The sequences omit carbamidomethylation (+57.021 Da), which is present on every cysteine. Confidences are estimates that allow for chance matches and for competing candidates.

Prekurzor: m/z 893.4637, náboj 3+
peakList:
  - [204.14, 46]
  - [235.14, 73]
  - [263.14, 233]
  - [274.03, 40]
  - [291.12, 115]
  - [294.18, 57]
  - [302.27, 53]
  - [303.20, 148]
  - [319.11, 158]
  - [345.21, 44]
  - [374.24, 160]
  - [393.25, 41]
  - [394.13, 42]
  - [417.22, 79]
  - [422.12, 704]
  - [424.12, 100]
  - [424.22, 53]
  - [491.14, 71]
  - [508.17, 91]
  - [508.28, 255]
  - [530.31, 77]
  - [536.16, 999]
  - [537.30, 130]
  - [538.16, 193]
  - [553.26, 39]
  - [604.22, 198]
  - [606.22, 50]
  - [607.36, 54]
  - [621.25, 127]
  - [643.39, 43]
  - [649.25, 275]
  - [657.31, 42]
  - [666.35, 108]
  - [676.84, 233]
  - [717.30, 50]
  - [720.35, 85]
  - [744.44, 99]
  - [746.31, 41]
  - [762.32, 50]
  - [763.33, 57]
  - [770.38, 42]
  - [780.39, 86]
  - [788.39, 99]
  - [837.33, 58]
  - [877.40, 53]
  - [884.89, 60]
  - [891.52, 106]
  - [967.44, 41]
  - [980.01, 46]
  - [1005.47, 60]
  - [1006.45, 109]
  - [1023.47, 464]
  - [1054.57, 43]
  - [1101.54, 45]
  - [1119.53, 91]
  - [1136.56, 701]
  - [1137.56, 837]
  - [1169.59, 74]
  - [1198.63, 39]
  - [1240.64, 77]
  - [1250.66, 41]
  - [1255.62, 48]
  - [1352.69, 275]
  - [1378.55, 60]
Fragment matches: 204.14: y2 | 424.22: y4 | 553.26: y5 | 666.35: y6 | 676.84: y13^2 | 720.35: b6 | 980.01: y19^2 | 1198.63: y11 | 1255.62: y12 | 1352.69: y13
Plausible peptides:
1. LSEYNLPPVVDVPGGFNTLLEGYGK [good, 90%]
PTMs: none | Molecular formula: C124H188N28O38 | Monoisotopic mass: 2677.3639 Da | Precursor error: +2.0 ppm | Bond coverage: 8 of 24 | Protein match: PsbP C-terminal domain-containing protein (Esi_0368_0002, D8LLI1) | Measured neutral mass: 2677.369 Da

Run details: The sample analysed here came from Ectocarpus siliculosus. The sample: strain: Ec32; material: histones from isolated nuclei; extract: acid-extracted histones, SDS-PAGE gel band, protease digest. The digesting enzyme was trypsin. Fragmentation: HCD; instrument: Q Exactive HF-X.